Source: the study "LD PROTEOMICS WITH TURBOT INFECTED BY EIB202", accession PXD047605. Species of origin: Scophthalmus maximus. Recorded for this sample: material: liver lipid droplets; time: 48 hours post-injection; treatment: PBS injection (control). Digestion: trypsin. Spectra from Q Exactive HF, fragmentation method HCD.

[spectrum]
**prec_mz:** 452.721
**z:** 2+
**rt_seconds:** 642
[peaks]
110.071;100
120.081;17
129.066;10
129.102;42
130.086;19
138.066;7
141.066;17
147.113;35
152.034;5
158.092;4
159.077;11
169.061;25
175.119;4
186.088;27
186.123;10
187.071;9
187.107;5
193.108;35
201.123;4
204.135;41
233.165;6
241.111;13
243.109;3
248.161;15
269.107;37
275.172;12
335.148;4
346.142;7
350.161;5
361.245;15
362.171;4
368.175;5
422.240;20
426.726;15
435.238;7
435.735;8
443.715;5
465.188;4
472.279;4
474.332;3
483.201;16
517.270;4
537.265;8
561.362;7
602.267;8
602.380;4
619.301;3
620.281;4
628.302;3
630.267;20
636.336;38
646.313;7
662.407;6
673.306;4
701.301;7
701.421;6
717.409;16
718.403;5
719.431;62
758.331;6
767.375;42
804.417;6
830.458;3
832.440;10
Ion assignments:
m/z 147.113: y1
m/z 204.135: y2
m/z 275.172: y3
m/z 422.240: y4
m/z 537.265: y5
m/z 636.336: y6
m/z 767.375: y7
m/z 269.107: b2
m/z 368.175: b3
m/z 483.201: b4
m/z 630.267: b5
m/z 701.301: b6
m/z 758.331: b7
m/z 129.102: y1-H2O
m/z 130.086: y1-NH3
m/z 186.123: y2-H2O
m/z 187.107: y2-NH3
m/z 350.161: b3-H2O
m/z 465.188: b4-H2O
m/z 241.111: a2
m/z 443.715: precursor-H2O++
m/z 129.066: int AG
m/z 346.142: int MVD
m/z 362.171: int VDF
m/z 110.071: imm. H
m/z 120.081: imm. F
What it could be: {"HMVDFAGK": "firm, 99%"}
PTMs: none | Formula: C40H61N11O11S | Explained intensity: 58% | Organism: Scophthalmus maximus
Another precursor seems to contribute: GQGTSILTK [z=2] - b2 186.088, b3 243.109, y2 248.161, y3 361.245, y4 474.332, y5 561.362, y6 662.407, y7 719.431